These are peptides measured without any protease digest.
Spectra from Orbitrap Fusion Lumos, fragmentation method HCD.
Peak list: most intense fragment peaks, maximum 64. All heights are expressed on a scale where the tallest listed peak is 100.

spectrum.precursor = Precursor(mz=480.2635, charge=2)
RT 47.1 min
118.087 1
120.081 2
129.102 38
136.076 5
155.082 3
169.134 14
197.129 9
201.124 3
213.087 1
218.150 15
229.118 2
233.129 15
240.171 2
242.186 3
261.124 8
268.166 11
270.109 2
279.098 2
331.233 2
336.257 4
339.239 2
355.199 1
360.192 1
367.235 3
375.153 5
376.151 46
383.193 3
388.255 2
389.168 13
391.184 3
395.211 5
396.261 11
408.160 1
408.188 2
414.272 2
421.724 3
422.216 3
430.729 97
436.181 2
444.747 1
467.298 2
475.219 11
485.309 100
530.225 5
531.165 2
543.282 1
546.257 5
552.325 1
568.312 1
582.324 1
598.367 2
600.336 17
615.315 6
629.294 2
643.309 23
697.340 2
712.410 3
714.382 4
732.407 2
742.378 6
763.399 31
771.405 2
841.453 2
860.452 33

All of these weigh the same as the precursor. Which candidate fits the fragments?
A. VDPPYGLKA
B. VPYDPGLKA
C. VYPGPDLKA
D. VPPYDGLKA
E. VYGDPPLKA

Answer: B

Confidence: 99%
Matched peaks:
136.076  Imm-Y
155.082  int. PG
169.134  a2
197.129  b2
201.124  y2-NH3
213.087  int. DP
218.150  y2
233.129  int. PY-CO
242.186  int. LK
261.124  int. PY
268.166  int. PGL
270.109  int. DPG
279.098  int. YD
331.233  y3
360.192  b3
376.151  int. PYD
383.193  int. DPGL
388.255  y4
396.261  int. PGLK
421.724  y8-H2O^2+
422.216  y8-NH3^2+
430.729  y8^2+
475.219  b4
485.309  y5
530.225  int. PYDPG
582.324  y6-H2O
600.336  y6
629.294  b6
643.309  int. PYDPGL
714.382  a7
742.378  b7
763.399  y7
860.452  y8